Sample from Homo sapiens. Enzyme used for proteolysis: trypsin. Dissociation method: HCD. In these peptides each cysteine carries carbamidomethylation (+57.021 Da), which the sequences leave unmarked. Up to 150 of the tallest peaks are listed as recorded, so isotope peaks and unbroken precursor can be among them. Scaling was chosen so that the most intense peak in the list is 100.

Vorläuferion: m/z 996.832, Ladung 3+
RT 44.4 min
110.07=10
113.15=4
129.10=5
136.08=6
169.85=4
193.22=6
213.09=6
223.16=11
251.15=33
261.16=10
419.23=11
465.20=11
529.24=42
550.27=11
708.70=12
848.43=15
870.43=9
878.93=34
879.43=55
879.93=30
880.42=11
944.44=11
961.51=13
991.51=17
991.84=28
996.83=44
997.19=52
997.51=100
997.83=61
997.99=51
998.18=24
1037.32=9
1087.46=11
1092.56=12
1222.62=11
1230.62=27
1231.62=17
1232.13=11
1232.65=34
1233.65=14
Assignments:
mz,ion
261.16,y2 +NK
419.23,y4 +GT
550.27,y5 +M
991.51,y9
1092.56,y10 +T
878.93,y16++
1230.62,y22++
251.15,b2 +HL
529.24,b4 +YD
1232.65,b10
129.10,y1-H2O
870.43,y16-NH3++
223.16,a2
996.83,p+++
213.09,int DP
110.07,Imm-H
136.08,Imm-Y
879.43,y16++ isotope
879.93,y16++ 2nd isotope
1233.65,b10 isotope
Best candidate: HLYDPKN(deam)HILPPMDHSTISLQMGTNK (0.90)
Modifications: deamidation on N7 | Chemical formula: C131H206N36O40S2 | Monoisotopic mass: 2987.4633 Da | Explained intensity: 48% | Species: Homo sapiens